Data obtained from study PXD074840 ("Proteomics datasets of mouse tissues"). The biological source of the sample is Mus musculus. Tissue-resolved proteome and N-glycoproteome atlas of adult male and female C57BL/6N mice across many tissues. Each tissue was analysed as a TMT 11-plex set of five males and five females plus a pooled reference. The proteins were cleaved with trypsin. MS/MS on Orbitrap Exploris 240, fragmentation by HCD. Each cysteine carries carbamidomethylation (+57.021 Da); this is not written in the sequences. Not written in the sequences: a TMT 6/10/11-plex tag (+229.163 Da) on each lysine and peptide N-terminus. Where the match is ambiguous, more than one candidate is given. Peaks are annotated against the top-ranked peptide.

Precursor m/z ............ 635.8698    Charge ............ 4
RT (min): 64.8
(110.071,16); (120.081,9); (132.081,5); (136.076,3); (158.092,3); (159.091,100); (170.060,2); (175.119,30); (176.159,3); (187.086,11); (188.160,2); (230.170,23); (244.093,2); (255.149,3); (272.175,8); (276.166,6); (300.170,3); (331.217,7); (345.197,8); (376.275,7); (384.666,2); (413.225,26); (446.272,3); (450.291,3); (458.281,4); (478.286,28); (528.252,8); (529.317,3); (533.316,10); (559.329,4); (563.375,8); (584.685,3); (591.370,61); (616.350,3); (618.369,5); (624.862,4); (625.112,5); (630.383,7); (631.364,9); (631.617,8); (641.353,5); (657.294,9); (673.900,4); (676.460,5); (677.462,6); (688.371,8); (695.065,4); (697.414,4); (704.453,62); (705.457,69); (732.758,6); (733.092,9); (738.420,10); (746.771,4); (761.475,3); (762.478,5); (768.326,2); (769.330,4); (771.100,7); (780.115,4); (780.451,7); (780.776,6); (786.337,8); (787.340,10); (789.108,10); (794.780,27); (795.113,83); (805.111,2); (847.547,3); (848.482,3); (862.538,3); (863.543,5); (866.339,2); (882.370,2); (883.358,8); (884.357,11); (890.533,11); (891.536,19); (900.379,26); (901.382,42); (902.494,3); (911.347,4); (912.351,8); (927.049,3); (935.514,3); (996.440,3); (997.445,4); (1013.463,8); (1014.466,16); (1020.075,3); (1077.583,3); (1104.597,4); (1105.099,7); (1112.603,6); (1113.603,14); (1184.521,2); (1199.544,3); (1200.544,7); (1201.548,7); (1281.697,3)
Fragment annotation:
* 120.081 = immonium F
* 158.092 = y1-NH3+
* 175.119 = y1+
* 230.170 = intact tag
* 345.197 = b1+
* 458.281 = b2+
* 533.316 = y7++
* 559.329 = b3+
* 584.685 = y11+++
* 618.369 = y12+++
* 630.383 = b7++
* 631.364 = precursor-H2O++++
* 631.617 = precursor-NH3++++
* 641.353 = y9++
* 673.900 = b8++
* 688.371 = b4+
* 695.065 = y14+++
* 697.414 = b13+++
* 732.758 = y15+++
* 733.092 = y15+++ 13C
* 738.420 = b9++
* 848.482 = y5-NH3+
* 902.494 = b6+
* 927.049 = y12++
* 935.514 = y6-NH3+
* 1281.697 = y9+
Proposed peptides:
#1 DLTETLKSELSGKFER (fairly high)
Molecular formula: C104[13C]12H193N24[15N]3O35 | Calculated mass: 2539.4466 Da | Intensity explained: 17% | Cleavages seen: 11 of 15 | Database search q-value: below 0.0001 | Source protein: Annexin A8 (Anxa8, O35640) | Location: 70-85 | Precursor neutral mass: 2539.450 Da | Order not fixed by the main ion series: L10-K13, F14-E15
Likely also present: TFLIWINEEDHTR, 3+, precursor 635.00. Ions: y2+ 276.166, y3+ 413.225, b2+ 478.286, y4+ 528.252, b3+ 591.370, y5+ 657.294, b4+ 704.453, y6+ 786.337, b5+ 890.533, y7+ 900.379, y8+ 1013.463, y9+ 1199.544